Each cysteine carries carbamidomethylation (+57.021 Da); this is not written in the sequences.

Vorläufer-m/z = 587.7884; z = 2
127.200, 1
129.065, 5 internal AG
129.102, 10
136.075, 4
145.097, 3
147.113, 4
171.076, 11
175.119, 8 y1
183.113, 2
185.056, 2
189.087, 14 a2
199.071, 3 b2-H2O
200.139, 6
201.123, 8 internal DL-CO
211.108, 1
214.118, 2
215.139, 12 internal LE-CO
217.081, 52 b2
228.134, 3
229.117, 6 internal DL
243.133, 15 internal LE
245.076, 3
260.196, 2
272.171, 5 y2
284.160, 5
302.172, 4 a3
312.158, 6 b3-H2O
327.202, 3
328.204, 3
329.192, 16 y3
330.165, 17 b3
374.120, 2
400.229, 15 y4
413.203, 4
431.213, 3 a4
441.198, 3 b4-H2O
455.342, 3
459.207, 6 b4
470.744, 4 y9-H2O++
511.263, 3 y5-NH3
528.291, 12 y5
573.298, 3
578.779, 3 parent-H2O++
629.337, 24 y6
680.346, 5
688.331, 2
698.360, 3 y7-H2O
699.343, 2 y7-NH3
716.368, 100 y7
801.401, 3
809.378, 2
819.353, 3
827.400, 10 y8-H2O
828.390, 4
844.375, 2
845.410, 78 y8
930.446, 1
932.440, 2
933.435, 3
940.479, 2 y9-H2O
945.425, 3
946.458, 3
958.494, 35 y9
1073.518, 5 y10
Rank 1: TDLESTQAGPR
Certainty: 0.99
Modifications: none | Chemical formula: C47H79N15O20 | Monoisotopic mass: 1173.5626 Da | Backbone bonds with an ion: 10 of 10 | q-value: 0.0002 | Neutral mass: 1173.562 Da

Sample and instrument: Digestion: trypsin. Peptide fragmentation: HCD.